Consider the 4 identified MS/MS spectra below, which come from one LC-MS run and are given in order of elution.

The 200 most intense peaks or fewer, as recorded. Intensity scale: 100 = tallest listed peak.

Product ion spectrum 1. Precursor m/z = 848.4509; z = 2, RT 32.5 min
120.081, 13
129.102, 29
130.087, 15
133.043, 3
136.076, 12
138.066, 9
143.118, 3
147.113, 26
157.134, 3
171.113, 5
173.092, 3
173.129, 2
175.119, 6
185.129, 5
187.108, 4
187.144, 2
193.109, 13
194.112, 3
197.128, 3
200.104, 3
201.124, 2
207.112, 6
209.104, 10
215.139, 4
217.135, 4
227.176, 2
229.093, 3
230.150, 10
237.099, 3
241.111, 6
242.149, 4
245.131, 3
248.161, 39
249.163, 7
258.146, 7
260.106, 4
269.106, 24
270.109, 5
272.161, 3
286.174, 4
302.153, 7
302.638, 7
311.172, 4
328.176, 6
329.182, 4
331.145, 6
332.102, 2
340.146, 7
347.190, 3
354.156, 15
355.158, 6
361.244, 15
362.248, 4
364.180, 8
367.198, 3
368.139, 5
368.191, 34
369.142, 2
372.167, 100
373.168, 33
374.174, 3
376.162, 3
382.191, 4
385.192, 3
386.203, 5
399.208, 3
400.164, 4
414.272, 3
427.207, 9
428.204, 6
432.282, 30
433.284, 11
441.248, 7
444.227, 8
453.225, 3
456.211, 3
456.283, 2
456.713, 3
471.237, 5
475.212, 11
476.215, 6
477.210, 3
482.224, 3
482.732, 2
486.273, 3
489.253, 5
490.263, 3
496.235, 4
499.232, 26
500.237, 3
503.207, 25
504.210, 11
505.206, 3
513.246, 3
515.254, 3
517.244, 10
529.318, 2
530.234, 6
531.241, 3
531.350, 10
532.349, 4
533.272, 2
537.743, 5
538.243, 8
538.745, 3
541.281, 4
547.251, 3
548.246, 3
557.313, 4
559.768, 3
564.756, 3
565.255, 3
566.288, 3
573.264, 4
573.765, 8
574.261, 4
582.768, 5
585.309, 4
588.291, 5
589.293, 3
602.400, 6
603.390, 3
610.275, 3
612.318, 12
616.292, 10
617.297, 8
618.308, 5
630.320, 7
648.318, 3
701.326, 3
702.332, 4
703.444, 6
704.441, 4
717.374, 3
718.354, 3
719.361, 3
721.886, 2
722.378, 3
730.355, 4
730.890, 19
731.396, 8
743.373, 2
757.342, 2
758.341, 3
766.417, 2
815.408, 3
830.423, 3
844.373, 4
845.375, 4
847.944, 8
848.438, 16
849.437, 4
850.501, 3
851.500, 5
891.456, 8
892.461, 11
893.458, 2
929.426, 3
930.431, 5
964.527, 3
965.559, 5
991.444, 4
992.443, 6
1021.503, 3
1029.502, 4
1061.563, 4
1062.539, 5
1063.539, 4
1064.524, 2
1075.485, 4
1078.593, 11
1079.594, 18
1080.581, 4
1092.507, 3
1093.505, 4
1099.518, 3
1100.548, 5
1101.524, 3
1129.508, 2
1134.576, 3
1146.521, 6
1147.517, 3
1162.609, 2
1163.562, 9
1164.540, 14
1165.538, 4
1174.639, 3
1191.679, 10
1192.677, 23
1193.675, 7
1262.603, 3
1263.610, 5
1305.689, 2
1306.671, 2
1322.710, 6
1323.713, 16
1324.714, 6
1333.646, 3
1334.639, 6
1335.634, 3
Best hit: YAHMINNFTAVALTK isolated at M+2
Confidence: 90%
PTMs: none
Neutral mass: 1694.887 Da (M+2 peak)
Identified fragments: 120.081 (immonium F) | 129.102 (y1-H2O) | 130.087 (y1-NH3) | 136.076 (immonium Y) | 143.118 (internal AV-CO) | 147.113 (y1) | 157.134 (internal AL-CO) | 171.113 (internal AV) | 173.092 (internal TA) | 185.129 (internal AL) | 187.144 (internal LT-CO) | 197.128 (internal LT-H2O) | 207.112 (a2) | 209.104 (internal AH) | 215.139 (internal LT) | 217.135 (internal MI-CO) | 229.093 (internal NN) | 230.150 (y2-H2O) | 241.111 (internal HM-CO) | 242.149 (internal AVA) | 245.131 (internal MI) | 248.161 (y2) | 249.163 (y2 13C) | 269.106 (internal HM) | 270.109 (internal HM 13C) | 272.161 (internal TAV) | 286.174 (internal ALT) | 340.146 (internal AHM) | 354.156 (b3-H2O) | 355.158 (b3-H2O 13C) | 361.244 (y3) | 362.248 (y3 13C) | 372.167 (b3) | 373.168 (b3 13C) | 374.174 (b3 13C2) | 376.162 (internal NNF) | 382.191 (internal HMI) | 414.272 (y4-H2O) | 432.282 (y4) | 433.284 (y4 13C) | 453.225 (internal AHMI) | 475.212 (a4) | 476.215 (a4 13C) | 477.210 (internal NNFT) | 496.235 (internal HMIN) | 503.207 (b4) | 504.210 (b4 13C) | 531.350 (y5) | 532.349 (y5 13C) | 537.743 (b9-H2O++) | 538.243 (b9-H2O++ 13C) | 538.745 (b9-H2O++ 13C2) | 573.264 (b10-H2O++) | 573.765 (b10-H2O++ 13C) | 616.292 (b5) | 617.297 (b5 13C) | 844.373 (b7) | 845.375 (b7 13C) | 850.501 (y8) | 851.500 (y8 13C) | 991.444 (b8) | 992.443 (b8 13C) | 1061.563 (y10-NH3) | 1078.593 (y10) | 1079.594 (y10 13C) | 1174.639 (y11-NH3) | 1191.679 (y11) | 1192.677 (y11 13C) | 1193.675 (y11 13C2) | 1262.603 (b11) | 1263.610 (b11 13C) | 1305.689 (y12-NH3) | 1322.710 (y12) | 1323.713 (y12 13C) | 1324.714 (y12 13C2) | 1333.646 (b12) | 1334.639 (b12 13C) | 1335.634 (b12 13C2)

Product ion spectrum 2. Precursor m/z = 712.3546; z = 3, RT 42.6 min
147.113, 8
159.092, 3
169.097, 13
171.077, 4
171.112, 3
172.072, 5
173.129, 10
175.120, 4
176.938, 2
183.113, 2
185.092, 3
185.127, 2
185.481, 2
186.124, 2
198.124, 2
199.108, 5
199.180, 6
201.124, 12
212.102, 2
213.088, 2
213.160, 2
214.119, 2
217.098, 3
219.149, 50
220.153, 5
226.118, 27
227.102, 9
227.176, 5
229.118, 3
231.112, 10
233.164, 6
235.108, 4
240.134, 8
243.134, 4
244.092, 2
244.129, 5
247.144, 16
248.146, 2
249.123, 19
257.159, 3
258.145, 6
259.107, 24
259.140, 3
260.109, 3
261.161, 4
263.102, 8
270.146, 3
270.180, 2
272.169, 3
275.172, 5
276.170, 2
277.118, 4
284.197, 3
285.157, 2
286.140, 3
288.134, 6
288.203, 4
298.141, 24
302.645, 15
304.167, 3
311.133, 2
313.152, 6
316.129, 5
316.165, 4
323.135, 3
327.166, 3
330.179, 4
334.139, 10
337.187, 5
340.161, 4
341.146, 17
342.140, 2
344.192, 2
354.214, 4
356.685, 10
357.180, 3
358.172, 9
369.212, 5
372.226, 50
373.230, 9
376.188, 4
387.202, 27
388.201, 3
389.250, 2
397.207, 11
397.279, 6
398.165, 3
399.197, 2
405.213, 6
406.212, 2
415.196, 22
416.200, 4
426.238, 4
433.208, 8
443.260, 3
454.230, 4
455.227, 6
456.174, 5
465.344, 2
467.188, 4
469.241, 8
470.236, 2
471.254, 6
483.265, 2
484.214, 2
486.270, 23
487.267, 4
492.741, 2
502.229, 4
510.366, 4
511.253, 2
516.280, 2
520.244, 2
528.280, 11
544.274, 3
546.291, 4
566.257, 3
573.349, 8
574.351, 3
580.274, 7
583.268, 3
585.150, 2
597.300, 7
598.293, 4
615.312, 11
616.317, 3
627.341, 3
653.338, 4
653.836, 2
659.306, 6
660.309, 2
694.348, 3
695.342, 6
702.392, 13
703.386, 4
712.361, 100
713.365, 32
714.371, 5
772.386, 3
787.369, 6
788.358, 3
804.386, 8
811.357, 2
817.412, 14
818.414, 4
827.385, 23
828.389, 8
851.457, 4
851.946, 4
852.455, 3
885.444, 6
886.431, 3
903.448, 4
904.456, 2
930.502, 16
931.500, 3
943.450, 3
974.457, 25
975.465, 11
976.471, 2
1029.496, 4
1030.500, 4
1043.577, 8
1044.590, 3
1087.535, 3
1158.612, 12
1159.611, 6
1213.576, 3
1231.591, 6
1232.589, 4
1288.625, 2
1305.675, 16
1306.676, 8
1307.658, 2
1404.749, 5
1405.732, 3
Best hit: EFGVLSGNVGSLFDPENPQK isolated at M+1
Confidence: 99%
PTMs: none
Neutral mass: 2134.042 Da (M+1 peak)
Identified fragments: 147.113 (y1) | 226.118 (internal VGS-H2O) | 244.129 (internal VGS) | 249.123 (a2) | 257.159 (y2-H2O) | 258.145 (y2-NH3) | 259.107 (b2-H2O) | 260.109 (b2-H2O 13C) | 270.180 (internal GVL) | 275.172 (y2) | 277.118 (b2) | 304.167 (internal FGV) | 316.129 (b3-H2O) | 323.135 (internal PEN-H2O) | 334.139 (b3) | 340.161 (internal NPQ) | 341.146 (internal PEN) | 354.214 (y3-H2O) | 356.685 (y6++) | 358.172 (internal SGNV) | 372.226 (y3) | 373.230 (y3 13C) | 376.188 (internal LFD) | 405.213 (a4) | 406.212 (a4 13C) | 415.196 (b4-H2O) | 416.200 (b4-H2O 13C) | 433.208 (b4) | 456.174 (internal DPEN) | 469.241 (y4-NH3) | 486.270 (y4) | 528.280 (b5-H2O) | 544.274 (y9++) | 546.291 (b5) | 566.257 (internal PENPQ) | 597.300 (y5-H2O) | 615.312 (y5) | 616.317 (y5 13C) | 694.348 (y6-H2O) | 695.342 (y6-NH3) | 787.369 (b8-NH3) | 804.386 (b8) | 827.385 (y7) | 828.389 (y7 13C) | 885.444 (b9-H2O) | 886.431 (b9-NH3) | 903.448 (b9) | 904.456 (b9 13C) | 943.450 (b10-NH3) | 974.457 (y8) | 975.465 (y8 13C) | 976.471 (y8 13C2) | 1029.496 (b11-H2O) | 1030.500 (b11-H2O 13C) | 1087.535 (y9) | 1213.576 (y11-H2O) | 1231.591 (y11) | 1232.589 (y11 13C) | 1307.658 (b13)

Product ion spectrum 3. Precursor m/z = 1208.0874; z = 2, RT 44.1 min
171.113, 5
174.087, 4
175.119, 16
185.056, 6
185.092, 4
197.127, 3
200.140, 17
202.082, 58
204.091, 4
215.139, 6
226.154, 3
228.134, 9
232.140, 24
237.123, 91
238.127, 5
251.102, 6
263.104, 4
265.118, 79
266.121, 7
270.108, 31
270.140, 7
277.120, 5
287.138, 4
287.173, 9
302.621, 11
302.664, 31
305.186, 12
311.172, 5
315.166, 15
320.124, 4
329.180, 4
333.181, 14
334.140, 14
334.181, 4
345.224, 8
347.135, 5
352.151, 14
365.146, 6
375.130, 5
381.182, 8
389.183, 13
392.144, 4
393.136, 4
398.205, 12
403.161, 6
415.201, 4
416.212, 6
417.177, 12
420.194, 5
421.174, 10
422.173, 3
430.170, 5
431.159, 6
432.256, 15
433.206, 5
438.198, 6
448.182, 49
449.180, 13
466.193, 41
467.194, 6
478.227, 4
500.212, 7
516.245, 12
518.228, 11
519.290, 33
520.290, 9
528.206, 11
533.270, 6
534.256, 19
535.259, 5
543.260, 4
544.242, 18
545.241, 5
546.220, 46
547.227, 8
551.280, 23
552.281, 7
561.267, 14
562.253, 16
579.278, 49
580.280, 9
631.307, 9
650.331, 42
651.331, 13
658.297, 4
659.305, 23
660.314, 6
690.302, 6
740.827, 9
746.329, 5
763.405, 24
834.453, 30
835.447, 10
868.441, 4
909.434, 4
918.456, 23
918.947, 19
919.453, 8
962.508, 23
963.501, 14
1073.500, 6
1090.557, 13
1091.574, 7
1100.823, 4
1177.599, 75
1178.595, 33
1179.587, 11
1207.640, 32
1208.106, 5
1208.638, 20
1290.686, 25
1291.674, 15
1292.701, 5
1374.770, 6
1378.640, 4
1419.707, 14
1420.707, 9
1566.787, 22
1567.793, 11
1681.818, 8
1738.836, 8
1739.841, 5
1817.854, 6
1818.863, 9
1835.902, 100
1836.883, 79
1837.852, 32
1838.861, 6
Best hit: TYSNIPGDFEISQQAIMSSIGR isolated at M+1
Confidence: 99%
PTMs: none
Neutral mass: 2414.160 Da (M+1 peak)
Identified fragments: 171.113 (internal IG) | 174.087 (internal SN-CO) | 175.119 (y1) | 200.140 (internal NI-CO) | 202.082 (internal SN) | 228.134 (internal NI) | 232.140 (y2) | 237.123 (a2) | 238.127 (a2 13C) | 251.102 (internal YS) | 263.104 (internal DF) | 265.118 (b2) | 266.121 (b2 13C) | 270.108 (internal PGD) | 277.120 (internal FE) | 311.172 (internal ISQ-H2O) | 315.166 (internal SNI) | 320.124 (internal GDF) | 329.180 (internal ISQ) | 334.140 (b3-H2O) | 345.224 (y3) | 347.135 (internal YSN-H2O) | 352.151 (b3) | 365.146 (internal YSN) | 392.144 (internal DFE) | 417.177 (internal PGDF) | 432.256 (y4) | 438.198 (a4) | 448.182 (b4-H2O) | 466.193 (b4) | 467.194 (b4 13C) | 478.227 (internal YSNI) | 519.290 (y5) | 520.290 (y5 13C) | 546.220 (internal PGDFE) | 547.227 (internal PGDFE 13C) | 551.280 (a5) | 552.281 (a5 13C) | 561.267 (b5-H2O) | 562.253 (b5-NH3) | 579.278 (b5) | 580.280 (b5 13C) | 650.331 (y6) | 651.331 (y6 13C) | 659.305 (b6-NH3) | 660.314 (b6-NH3 13C) | 763.405 (y7) | 834.453 (y8) | 909.434 (y17-H2O++) | 918.456 (y17++) | 962.508 (y9) | 1090.557 (y10) | 1177.599 (y11) | 1178.595 (y11 13C) | 1290.686 (y12) | 1419.707 (y13) | 1420.707 (y13 13C) | 1566.787 (y14) | 1567.793 (y14 13C) | 1681.818 (y15) | 1738.836 (y16) | 1739.841 (y16 13C) | 1818.863 (y17-NH3) | 1835.902 (y17)

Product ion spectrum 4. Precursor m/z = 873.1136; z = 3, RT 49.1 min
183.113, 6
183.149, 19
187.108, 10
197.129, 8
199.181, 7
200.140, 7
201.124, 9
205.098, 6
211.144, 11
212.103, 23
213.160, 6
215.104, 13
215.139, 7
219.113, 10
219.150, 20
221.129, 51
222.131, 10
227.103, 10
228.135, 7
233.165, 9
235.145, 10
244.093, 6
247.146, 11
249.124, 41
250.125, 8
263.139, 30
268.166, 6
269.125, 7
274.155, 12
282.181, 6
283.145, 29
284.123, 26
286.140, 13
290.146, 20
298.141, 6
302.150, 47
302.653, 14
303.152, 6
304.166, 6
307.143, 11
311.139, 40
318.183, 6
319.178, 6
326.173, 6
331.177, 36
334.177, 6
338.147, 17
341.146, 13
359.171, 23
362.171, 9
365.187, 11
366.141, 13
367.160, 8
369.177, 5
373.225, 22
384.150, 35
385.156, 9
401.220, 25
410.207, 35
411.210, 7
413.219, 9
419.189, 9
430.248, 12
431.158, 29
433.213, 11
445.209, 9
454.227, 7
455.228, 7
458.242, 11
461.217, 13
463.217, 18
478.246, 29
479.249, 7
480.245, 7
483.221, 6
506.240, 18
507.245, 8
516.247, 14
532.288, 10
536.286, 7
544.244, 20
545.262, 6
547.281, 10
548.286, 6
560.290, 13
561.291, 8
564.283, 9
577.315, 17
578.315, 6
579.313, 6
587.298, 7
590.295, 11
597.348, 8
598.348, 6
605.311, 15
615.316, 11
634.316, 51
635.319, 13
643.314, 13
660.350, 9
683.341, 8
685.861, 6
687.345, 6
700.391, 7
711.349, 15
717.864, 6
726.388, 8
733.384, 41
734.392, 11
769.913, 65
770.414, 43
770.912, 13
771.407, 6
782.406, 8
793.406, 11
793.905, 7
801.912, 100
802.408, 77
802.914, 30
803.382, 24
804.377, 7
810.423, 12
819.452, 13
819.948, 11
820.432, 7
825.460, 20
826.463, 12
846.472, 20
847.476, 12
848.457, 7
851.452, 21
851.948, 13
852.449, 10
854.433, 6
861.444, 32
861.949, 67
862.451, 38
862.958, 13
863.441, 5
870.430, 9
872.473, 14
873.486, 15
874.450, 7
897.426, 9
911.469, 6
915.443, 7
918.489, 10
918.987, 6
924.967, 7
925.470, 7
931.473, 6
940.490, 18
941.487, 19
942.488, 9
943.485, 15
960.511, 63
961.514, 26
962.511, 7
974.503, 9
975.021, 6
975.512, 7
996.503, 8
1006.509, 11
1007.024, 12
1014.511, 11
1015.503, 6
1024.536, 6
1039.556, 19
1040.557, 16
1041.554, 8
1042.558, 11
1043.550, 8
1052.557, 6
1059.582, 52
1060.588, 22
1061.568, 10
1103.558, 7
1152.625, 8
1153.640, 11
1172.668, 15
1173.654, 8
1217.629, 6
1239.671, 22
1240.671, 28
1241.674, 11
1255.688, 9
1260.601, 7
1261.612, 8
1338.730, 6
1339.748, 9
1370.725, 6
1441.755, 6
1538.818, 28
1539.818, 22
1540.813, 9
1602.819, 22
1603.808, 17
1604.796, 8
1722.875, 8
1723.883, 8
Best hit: FGPGFVYFVPADM[Oxidation]IVNLVSKEDR isolated at M+1
Confidence: 99%
PTMs: oxidation on M13
Neutral mass: 2616.319 Da (M+1 peak)
Identified fragments: 205.098 (b2) | 212.103 (internal GPG) | 268.166 (internal VPA) | 274.155 (a3) | 284.123 (internal PAD) | 290.146 (y2) | 302.150 (b3) | 303.152 (b3 13C) | 304.166 (internal GFV) | 331.177 (a4) | 359.171 (b4) | 401.220 (internal PGFV) | 410.207 (internal FVY) | 411.210 (internal FVY 13C) | 419.189 (y3) | 431.158 (internal PADM[Oxidation]) | 478.246 (a5) | 479.249 (a5 13C) | 506.240 (b5) | 507.245 (b5 13C) | 544.244 (internal PADM[Oxidation]I) | 547.281 (y4) | 548.286 (y4 13C) | 564.283 (internal PGFVY) | 577.315 (a6) | 578.315 (a6 13C) | 587.298 (b6-H2O) | 605.311 (b6) | 634.316 (y5) | 635.319 (y5 13C) | 643.314 (internal PADM[Oxidation]IV) | 660.350 (y11++) | 711.349 (internal PGFVYF) | 717.864 (y12++) | 733.384 (y6) | 734.392 (y6 13C) | 769.913 (y14-CH4SO++) | 770.414 (y14-CH4SO++ 13C) | 770.912 (y14-CH4SO++ 13C2) | 793.406 (y14-NH3++) | 793.905 (y14-NH3++ 13C) | 801.912 (y14++) | 802.408 (y14++ 13C) | 802.914 (y14++ 13C2) | 819.452 (y15-CH4SO++) | 819.948 (y15-CH4SO++ 13C) | 846.472 (y7) | 847.476 (y7 13C) | 851.452 (y15++) | 851.948 (y15++ 13C) | 852.449 (y15++ 13C2) | 897.426 (b8-H2O) | 915.443 (b8) | 943.485 (y8-NH3) | 960.511 (y8) | 961.514 (y8 13C) | 962.511 (y8 13C2) | 996.503 (b9-H2O) | 1006.509 (y17++) | 1014.511 (b9) | 1042.558 (y9-NH3) | 1059.582 (y9) | 1060.588 (y9 13C) | 1172.668 (y10) | 1370.725 (y12-CH4SO) | 1538.818 (y14-CH4SO) | 1539.818 (y14-CH4SO 13C) | 1540.813 (y14-CH4SO 13C2) | 1602.819 (y14)

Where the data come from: This sample is of Echinococcus multilocularis origin. The study characterises the proteome of in vitro grown Echinococcus multilocularis metacestodes, comparing vesicle tissue, vesicle fluid and conditioned culture medium, plus vesicle fluid from infected mice, and uses targeted proteomics to follow uptake of HA-tagged antigen B subunits. Sample conditions: material: metacestode vesicle tissue; method: nanoLC C18, Q Exactive, data-dependent label-free. The protease here was trypsin. Fragmented by HCD.